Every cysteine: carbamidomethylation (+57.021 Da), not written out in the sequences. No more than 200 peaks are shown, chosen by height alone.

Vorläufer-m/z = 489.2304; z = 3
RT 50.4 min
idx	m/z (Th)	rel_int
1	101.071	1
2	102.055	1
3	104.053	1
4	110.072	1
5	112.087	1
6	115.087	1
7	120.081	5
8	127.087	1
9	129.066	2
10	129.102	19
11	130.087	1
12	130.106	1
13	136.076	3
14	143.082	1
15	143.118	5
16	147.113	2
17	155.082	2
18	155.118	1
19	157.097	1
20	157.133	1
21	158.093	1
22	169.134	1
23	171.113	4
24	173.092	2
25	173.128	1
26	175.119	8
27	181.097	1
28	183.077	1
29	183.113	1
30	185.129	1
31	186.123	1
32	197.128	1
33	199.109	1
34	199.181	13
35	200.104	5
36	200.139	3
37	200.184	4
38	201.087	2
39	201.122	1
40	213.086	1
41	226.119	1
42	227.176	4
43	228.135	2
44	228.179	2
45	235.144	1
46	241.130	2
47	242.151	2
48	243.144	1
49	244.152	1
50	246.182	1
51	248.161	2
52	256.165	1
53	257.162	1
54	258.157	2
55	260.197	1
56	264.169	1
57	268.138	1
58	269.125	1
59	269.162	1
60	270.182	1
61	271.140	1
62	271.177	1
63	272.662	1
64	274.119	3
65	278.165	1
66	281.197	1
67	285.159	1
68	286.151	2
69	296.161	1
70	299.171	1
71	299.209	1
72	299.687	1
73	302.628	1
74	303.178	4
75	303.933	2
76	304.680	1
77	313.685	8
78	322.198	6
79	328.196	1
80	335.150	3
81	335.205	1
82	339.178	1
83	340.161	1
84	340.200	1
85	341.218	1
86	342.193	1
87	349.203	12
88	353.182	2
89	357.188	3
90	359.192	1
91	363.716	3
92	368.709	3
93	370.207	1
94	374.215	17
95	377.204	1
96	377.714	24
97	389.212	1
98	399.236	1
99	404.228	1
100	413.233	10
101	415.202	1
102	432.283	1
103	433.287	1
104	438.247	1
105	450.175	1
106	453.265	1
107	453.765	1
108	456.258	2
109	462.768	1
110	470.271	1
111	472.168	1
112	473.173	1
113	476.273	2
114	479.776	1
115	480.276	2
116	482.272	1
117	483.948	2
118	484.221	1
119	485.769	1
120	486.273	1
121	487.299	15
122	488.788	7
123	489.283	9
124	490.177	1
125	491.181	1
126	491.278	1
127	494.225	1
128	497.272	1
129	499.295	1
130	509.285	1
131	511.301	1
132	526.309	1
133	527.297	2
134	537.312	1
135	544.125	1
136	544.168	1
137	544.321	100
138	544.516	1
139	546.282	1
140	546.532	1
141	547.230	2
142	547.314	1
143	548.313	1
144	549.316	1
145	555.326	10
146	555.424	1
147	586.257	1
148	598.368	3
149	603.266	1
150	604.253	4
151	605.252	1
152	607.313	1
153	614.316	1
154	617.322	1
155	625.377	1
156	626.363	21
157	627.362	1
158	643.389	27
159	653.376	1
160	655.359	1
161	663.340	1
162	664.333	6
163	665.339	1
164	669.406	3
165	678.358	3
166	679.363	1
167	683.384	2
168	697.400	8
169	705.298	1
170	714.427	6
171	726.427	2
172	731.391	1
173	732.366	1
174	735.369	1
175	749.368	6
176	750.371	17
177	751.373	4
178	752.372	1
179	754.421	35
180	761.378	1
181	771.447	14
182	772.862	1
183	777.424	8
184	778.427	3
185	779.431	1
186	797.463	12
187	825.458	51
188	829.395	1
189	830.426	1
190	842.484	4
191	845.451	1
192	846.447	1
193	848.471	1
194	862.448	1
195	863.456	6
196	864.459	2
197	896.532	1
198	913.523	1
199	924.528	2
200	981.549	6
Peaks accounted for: 175.12 -> y1 +R, 335.15 -> y2 +C, 450.18 -> y3 +D, 547.23 -> y4 +P, 274.12 -> y4^2+, 604.25 -> y5 +G, 302.63 -> y5^2+, 705.30 -> y6 +T, 186.12 -> b2 +GK, 257.16 -> b3 +A, 614.32 -> b6 +LED, 761.38 -> b7 +F, 158.09 -> y1-NH3, 120.08 -> b3-H2O^2+, 102.06 -> E immonium, 112.09 -> R-NH3 immonium, 605.25 -> y5 isotope
Candidates: {"GKALEDFTGPDCR": "fairly high"}
Modified residues: only the fixed ones
Formula: C61H96N18O22S
Monoisotopic mass: 1464.6667 Da
Mass error: +1.8 ppm
Explained intensity: 5%
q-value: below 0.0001
Taxon: Mus musculus
Order not shown by the fragments: G1-K2, L4-D6
Probably mixed in: TRPTVAAGAVGLAQR (3+), giving 258.16 -> b2, 303.18 -> y2, 374.22 -> y3, 456.26 -> b4, 487.30 -> y4, 544.32 -> y5, 555.33 -> b5, 626.36 -> b6, 643.39 -> y6, 697.40 -> b7, 714.43 -> y7, 754.42 -> b8, 771.45 -> y8, 825.46 -> b9, 842.48 -> y9, 913.52 -> y10, 924.53 -> b10, 981.55 -> b11

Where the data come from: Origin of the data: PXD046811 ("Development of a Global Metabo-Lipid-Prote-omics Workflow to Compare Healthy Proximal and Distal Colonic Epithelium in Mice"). Sample organism: Mus musculus. Sample details: genotype: wild type; health: healthy. Protease used: trypsin. Instrument = Q Exactive HF-X; fragmentation = HCD.